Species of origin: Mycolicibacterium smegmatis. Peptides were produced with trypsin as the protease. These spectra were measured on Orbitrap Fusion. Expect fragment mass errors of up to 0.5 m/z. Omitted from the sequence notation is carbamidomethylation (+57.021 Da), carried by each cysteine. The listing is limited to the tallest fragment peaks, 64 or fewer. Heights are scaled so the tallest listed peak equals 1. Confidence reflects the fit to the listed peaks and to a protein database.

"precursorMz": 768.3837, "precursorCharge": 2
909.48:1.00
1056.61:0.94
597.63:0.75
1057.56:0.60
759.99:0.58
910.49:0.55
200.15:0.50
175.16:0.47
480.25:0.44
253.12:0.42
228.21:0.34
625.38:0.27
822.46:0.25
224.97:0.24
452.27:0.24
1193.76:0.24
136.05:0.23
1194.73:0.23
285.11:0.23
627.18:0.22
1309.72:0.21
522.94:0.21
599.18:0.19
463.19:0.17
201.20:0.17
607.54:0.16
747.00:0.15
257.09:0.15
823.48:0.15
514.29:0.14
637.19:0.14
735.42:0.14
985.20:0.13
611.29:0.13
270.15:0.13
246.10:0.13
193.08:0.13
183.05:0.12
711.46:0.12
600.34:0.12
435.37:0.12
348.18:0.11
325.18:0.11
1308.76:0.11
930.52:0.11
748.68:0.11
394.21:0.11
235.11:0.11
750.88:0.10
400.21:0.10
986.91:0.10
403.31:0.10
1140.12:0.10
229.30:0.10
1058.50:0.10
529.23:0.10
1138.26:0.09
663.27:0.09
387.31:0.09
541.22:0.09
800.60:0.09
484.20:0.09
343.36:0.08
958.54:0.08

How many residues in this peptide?
Its length is 13 residues.

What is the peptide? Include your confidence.
1. NLDHFSSQGYLVR 0.99

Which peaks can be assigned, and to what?
y8 = 909.48, y9 = 1056.61, y10^2 = 597.63, y9+i = 1057.56, y8+i = 910.49, a2 = 200.15, y1 = 175.16, b4 = 480.25, b2 = 228.21, y7 = 822.46, a4 = 452.27, y10 = 1193.76, imm. Y = 136.05, b5 = 627.18, b4-NH3 = 463.19, y7+i = 823.48, y6 = 735.42, y12^2 = 711.46, b3-H2O = 325.18, y11 = 1308.76, y3 = 387.31

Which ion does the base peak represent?
Peak at m/z 909.48, assigned y8: the last 8 residues (SSQGYLVR), charge 1+.

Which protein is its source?
Ectoine hydroxylase (MSMEI_3808, I7GAT4), residues 51 to 63.

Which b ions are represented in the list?
b2, b4 and b5.